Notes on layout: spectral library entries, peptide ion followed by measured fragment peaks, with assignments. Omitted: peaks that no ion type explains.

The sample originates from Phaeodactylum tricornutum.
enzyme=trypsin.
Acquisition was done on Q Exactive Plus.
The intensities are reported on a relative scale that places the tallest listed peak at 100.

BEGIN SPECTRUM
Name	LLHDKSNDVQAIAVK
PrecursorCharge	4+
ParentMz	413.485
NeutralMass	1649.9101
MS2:
1) mz=129.102 int=96.7 [y1-H2O]
2) mz=130.086 int=68.1 [y1-NH3]
3) mz=147.112 int=100.0 [y1]
4) mz=199.179 int=43.2 [a2]
5) mz=227.174 int=11.7 [b2]
6) mz=246.179 int=27.7 [y2]
7) mz=256.164 int=15.6 [internal AIA]
8) mz=317.216 int=71.6 [y3]
9) mz=364.233 int=10.1 [b3]
10) mz=430.300 int=20.5 [y4]
11) mz=462.231 int=37.2 [b8++]
12) mz=479.254 int=9.9 [b4]
13) mz=501.338 int=12.4 [y5]
14) mz=511.762 int=11.6 [b9++]
15) mz=923.452 int=10.5 [b8]
END SPECTRUM
Reliability: high

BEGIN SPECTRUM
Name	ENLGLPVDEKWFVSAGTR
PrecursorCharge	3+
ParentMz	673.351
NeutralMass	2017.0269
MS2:
1) mz=143.118 int=41.2 [internal LG-CO]
2) mz=158.092 int=8.3 [y1-NH3]
3) mz=159.076 int=7.5 [internal SA]
4) mz=159.091 int=19.5 [immonium W]
5) mz=169.133 int=50.8 [internal PV-CO]
6) mz=171.112 int=15.9 [internal LG]
7) mz=175.118 int=37.9 [y1]
8) mz=197.128 int=28.9 [internal PV]
9) mz=200.139 int=7.3 [internal NL-CO]
10) mz=216.097 int=14.2 [a2]
11) mz=226.082 int=40.2 [b2-H2O]
12) mz=228.134 int=14.8 [internal NL]
13) mz=240.133 int=22.1 [internal EK-H2O]
14) mz=244.092 int=59.8 [b2]
15) mz=258.144 int=8.7 [internal EK]
16) mz=312.153 int=47.7 [internal PVD]
17) mz=333.187 int=10.7 [y3]
18) mz=339.165 int=46.1 [b3-H2O]
19) mz=357.174 int=7.2 [b3]
20) mz=396.186 int=53.9 [b4-H2O]
21) mz=404.225 int=13.3 [y4]
22) mz=414.198 int=9.8 [b4]
23) mz=441.197 int=31.6 [internal PVDE]
24) mz=491.256 int=58.6 [y5]
25) mz=569.292 int=26.4 [internal PVDEK]
26) mz=590.324 int=48.8 [y6]
27) mz=648.320 int=14.6 [y11++]
28) mz=697.852 int=7.9 [y12++]
29) mz=737.390 int=89.1 [y7]
30) mz=737.874 int=8.8 [y13-NH3++]
31) mz=746.381 int=79.3 [y13++]
32) mz=755.367 int=11.2 [internal PVDEKW]
33) mz=831.429 int=8.1 [y15++]
34) mz=831.932 int=9.3 [y15++ M+1]
35) mz=923.470 int=100.0 [y8]
36) mz=1051.568 int=27.6 [y9]
37) mz=1180.606 int=20.0 [y10]
38) mz=1295.633 int=31.8 [y11]
39) mz=1491.757 int=9.5 [y13]
40) mz=1492.759 int=10.7 [y13 M+1]
END SPECTRUM
Reliability: high

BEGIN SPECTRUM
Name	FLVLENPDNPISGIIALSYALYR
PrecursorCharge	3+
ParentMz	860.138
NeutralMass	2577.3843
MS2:
1) mz=183.149 int=34.1 [internal PI-CO]
2) mz=185.127 int=6.7 [internal IA]
3) mz=211.143 int=7.7 [internal PI]
4) mz=213.158 int=6.8 [internal LV]
5) mz=233.164 int=27.4 [a2]
6) mz=258.143 int=12.1 [internal ISG]
7) mz=261.158 int=50.5 [b2]
8) mz=327.129 int=26.5 [internal NPD]
9) mz=338.179 int=24.3 [y2]
10) mz=360.227 int=27.3 [b3]
11) mz=441.173 int=12.8 [internal NPDN]
12) mz=451.265 int=12.8 [y3]
13) mz=522.303 int=7.8 [y4]
14) mz=602.350 int=13.5 [b5]
15) mz=685.364 int=48.4 [y5]
16) mz=699.367 int=12.2 [b6-NH3]
17) mz=716.390 int=23.1 [b6]
18) mz=772.392 int=80.4 [y6]
19) mz=885.477 int=73.9 [y7]
20) mz=956.516 int=100.0 [y8]
21) mz=1025.503 int=12.2 [b9-NH3]
22) mz=1042.523 int=50.6 [b9]
23) mz=1069.597 int=64.8 [y9]
24) mz=1239.712 int=25.0 [y11]
25) mz=1326.734 int=62.9 [y12]
26) mz=1379.695 int=6.9 [b13-NH3]
27) mz=1536.870 int=7.5 [y14]
END SPECTRUM
Reliability: high

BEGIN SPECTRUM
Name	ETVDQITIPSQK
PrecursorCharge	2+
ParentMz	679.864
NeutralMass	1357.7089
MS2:
1) mz=101.071 int=12.7 [immonium Q]
2) mz=102.055 int=5.4 [a1]
3) mz=129.102 int=19.6 [y1-H2O]
4) mz=130.086 int=6.6 [y1-NH3]
5) mz=147.112 int=12.0 [y1]
6) mz=173.128 int=7.9 [internal TV-CO]
7) mz=185.092 int=9.0 [internal PS]
8) mz=187.107 int=10.0 [internal VD-CO]
9) mz=187.144 int=4.4 [internal IT-CO]
10) mz=197.128 int=4.7 [internal IT-H2O]
11) mz=201.123 int=9.9 [internal TV]
12) mz=203.102 int=6.6 [a2]
13) mz=213.086 int=22.3 [b2-H2O]
14) mz=215.102 int=8.2 [internal VD]
15) mz=215.137 int=4.8 [internal IT]
16) mz=231.096 int=8.3 [b2]
17) mz=244.092 int=13.5 [internal DQ]
18) mz=257.159 int=3.7 [y2-H2O]
19) mz=258.144 int=7.3 [y2-NH3]
20) mz=275.170 int=5.5 [y2]
21) mz=295.139 int=8.2 [internal PSQ-H2O]
22) mz=312.154 int=12.6 [b3-H2O]
23) mz=313.150 int=8.4 [internal PSQ]
24) mz=343.162 int=7.5 [internal VDQ]
25) mz=362.202 int=8.4 [y3]
26) mz=427.179 int=7.9 [b4-H2O]
27) mz=441.247 int=11.6 [y4-H2O]
28) mz=459.255 int=100.0 [y4]
29) mz=555.240 int=4.0 [b5-H2O]
30) mz=572.340 int=9.1 [y5]
31) mz=673.386 int=18.6 [y6]
32) mz=786.472 int=9.9 [y7]
33) mz=897.508 int=3.1 [y8-NH3]
34) mz=1029.557 int=5.9 [y9]
END SPECTRUM
Reliability: high

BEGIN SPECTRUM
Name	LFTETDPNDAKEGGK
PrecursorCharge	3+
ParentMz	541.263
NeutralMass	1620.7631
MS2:
1) mz=120.080 int=100.0 [immonium F]
2) mz=129.102 int=66.5 [y1-H2O]
3) mz=130.086 int=15.5 [y1-NH3]
4) mz=147.112 int=24.1 [y1]
5) mz=185.091 int=10.6 [internal DP-CO]
6) mz=186.122 int=8.1 [y2-H2O]
7) mz=189.086 int=4.6 [internal TD-CO]
8) mz=199.070 int=6.4 [internal TD-H2O]
9) mz=200.138 int=6.0 [internal AK]
10) mz=203.101 int=31.5 [internal TE-CO]
11) mz=204.133 int=15.8 [y2]
12) mz=212.101 int=9.9 [internal PN]
13) mz=213.085 int=10.6 [internal DP]
14) mz=217.081 int=5.4 [internal TD]
15) mz=221.127 int=4.2 [internal FT-CO]
16) mz=231.095 int=35.3 [internal TE]
17) mz=233.163 int=45.2 [a2]
18) mz=249.122 int=5.1 [internal FT]
19) mz=261.156 int=22.2 [b2]
20) mz=327.128 int=7.7 [internal DPN]
21) mz=332.145 int=2.9 [internal TET]
22) mz=372.186 int=6.5 [y4-H2O]
23) mz=390.196 int=11.8 [y4]
24) mz=449.716 int=6.0 [y9-NH3++]
25) mz=458.228 int=40.3 [y9++]
26) mz=518.290 int=6.6 [y5]
27) mz=526.257 int=2.8 [internal PNDAK]
28) mz=589.329 int=9.4 [y6]
29) mz=704.352 int=11.5 [y7]
30) mz=818.397 int=11.4 [y8]
31) mz=897.442 int=4.1 [y9-H2O]
32) mz=898.423 int=6.1 [y9-NH3]
33) mz=915.448 int=42.7 [y9]
34) mz=1030.478 int=5.7 [y10]
35) mz=1131.518 int=9.2 [y11]
END SPECTRUM
Reliability: high

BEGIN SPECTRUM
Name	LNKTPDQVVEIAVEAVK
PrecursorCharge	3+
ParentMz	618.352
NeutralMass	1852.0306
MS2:
1) mz=129.102 int=89.8 [y1-H2O]
2) mz=130.086 int=26.6 [y1-NH3]
3) mz=147.112 int=53.8 [y1]
4) mz=200.139 int=22.0 [a2]
5) mz=228.134 int=38.0 [b2]
6) mz=246.180 int=18.4 [y2]
7) mz=300.154 int=39.6 [internal AVE]
8) mz=317.217 int=38.1 [y3]
9) mz=341.145 int=32.5 [internal PDQ]
10) mz=371.191 int=36.3 [internal AVEA]
11) mz=399.211 int=31.3 [b7++]
12) mz=413.239 int=23.5 [internal VEIA]
13) mz=446.259 int=40.4 [y4]
14) mz=457.275 int=26.4 [b4]
15) mz=545.329 int=43.9 [y5]
16) mz=616.365 int=89.6 [y6]
17) mz=669.356 int=27.5 [b6]
18) mz=729.450 int=73.1 [y7]
19) mz=779.405 int=17.6 [b7-H2O]
20) mz=797.412 int=40.3 [b7]
21) mz=858.491 int=100.0 [y8]
22) mz=879.457 int=17.5 [b8-NH3]
23) mz=896.479 int=35.5 [b8]
24) mz=957.559 int=67.1 [y9]
END SPECTRUM
Reliability: high